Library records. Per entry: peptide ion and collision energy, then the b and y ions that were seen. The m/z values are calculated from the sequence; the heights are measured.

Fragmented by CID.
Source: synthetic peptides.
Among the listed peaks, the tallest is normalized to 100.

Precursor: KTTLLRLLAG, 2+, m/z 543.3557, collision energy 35
230.1499 5 b2
260.1605 6 y3
331.1976 2 b3
357.2371 5 b6++
373.2445 3 y4
378.2605 1 y7++
413.7791 9 b7++
428.7844 3 y8++
444.2816 6 b4
470.3211 100 b8++
479.3082 9 y9++
505.8397 92 b9++
529.3456 24 y5
557.3657 4 b5
642.4297 23 y6
713.4669 8 b6
755.5138 15 y7
826.5509 12 b7
856.5615 64 y8
939.6349 30 b8
957.6091 87 y9

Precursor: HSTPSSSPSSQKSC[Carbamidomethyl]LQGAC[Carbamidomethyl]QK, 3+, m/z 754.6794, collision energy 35
225.0982 3 b2
326.1459 4 b3
423.1987 12 b4
435.2020 6 y3
506.2391 1 y4
510.2307 1 b5
526.2366 1 y9++
563.2606 12 y5
590.2841 5 y10++
649.8022 1 b13++
654.3134 2 y11++
684.2947 6 b7
691.3192 6 y6
697.8294 2 y12++
781.3475 3 b8
789.8718 9 y14++
804.4033 5 y7
833.3878 3 y15++
850.3889 6 b16++
868.3795 2 b9
876.9038 5 y16++
878.8996 1 b17++
914.4182 2 b18++
920.4198 1 y17++
955.4116 2 b10
964.4339 8 y8
968.9462 100 y18++
994.4335 2 b19++
1019.4700 65 y19++
1051.4659 19 y9
1058.4628 6 b20++
1062.9861 43 y20++
1083.4701 5 b11
1179.5609 4 y10
1211.5651 2 b12
1578.7363 2 y14

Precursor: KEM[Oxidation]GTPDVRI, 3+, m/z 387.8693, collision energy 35
282.1283 63 b5++
288.2030 4 y2
300.1792 100 y5++
330.6547 1 b6++
379.2138 27 y7++
387.2714 11 y3
388.1682 3 b7++
405.1802 1 b3
462.2017 3 b4
502.2984 27 y4
515.7529 7 b9++
563.2494 49 b5
599.3511 63 y5

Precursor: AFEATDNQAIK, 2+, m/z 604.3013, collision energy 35
260.1969 18 y2
331.2340 18 y3
348.1554 18 b3
430.7273 14 y8++
459.2926 14 y4
520.2402 32 b5
573.3355 36 y5
635.2672 14 b6
688.3624 100 y6
860.4472 5 y8
877.3687 9 b8
948.4058 18 b9
1061.4899 64 b10

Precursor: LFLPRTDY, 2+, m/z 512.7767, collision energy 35
182.0812 3 y1
261.1598 70 b2
374.2438 34 b3
382.7005 17 y6++
422.2398 4 b7++
456.2347 2 y7++
651.3097 100 y5
764.3937 75 y6
843.4723 4 b7
911.4622 3 y7

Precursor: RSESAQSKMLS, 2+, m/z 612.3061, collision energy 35
219.1339 1 y2
266.1297 3 b5++
350.1744 2 y3
373.1830 12 b3
373.6750 2 b7++
426.2182 5 y8++
437.7225 4 b8++
460.2150 19 b4
478.2694 4 y4
490.7395 1 y9++
503.2427 70 b9++
531.2521 15 b5
534.2555 1 y10++
559.7848 100 b10++
565.3014 9 y5
659.3107 48 b6
746.3428 25 b7
764.3971 5 y7
851.4291 2 y8
874.4377 38 b8
1005.4782 5 b9

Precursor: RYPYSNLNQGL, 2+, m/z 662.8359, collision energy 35
189.1234 2 y2
317.1819 12 y3
320.1717 25 b2
417.2245 2 b3
431.2249 17 y4
447.7271 3 b7++
504.7485 13 b8++
544.3090 7 y5
568.7778 100 b9++
580.2878 31 b4
597.2885 100 b10++
667.3198 2 b5
745.3839 11 y7
781.3628 13 b6
894.4468 37 b7
1005.5000 29 y9
1008.4897 25 b8
1136.5483 12 b9
1193.5698 2 b10

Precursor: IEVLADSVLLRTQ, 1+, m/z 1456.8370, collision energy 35
641.3505 1 b6
728.3825 1 b7
729.4617 1 y6
816.4938 100 y7
827.4509 2 b8
931.5208 4 y8
940.5350 3 b9
1002.5579 2 y9
1053.6190 1 b10
1115.6418 2 y10
1209.7201 16 b11
1214.7103 34 y11
1310.7678 13 b12

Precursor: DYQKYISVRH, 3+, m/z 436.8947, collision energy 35
156.0768 8 y1
206.1268 2 y3++
249.6428 17 y4++
279.0975 8 b2
306.1848 6 y5++
312.1779 8 y2
349.6609 3 b5++
387.7165 5 y6++
406.2029 3 b6++
407.1561 4 b3
411.2463 19 y3
449.7189 2 b7++
451.7640 15 y7++
498.2783 100 y4
499.2531 25 b8++
515.7933 31 y8++
535.2511 8 b4
577.3036 19 b9++
597.3250 6 y9++
611.3624 9 y5
698.3144 28 b5
774.4257 4 y6
811.3985 5 b6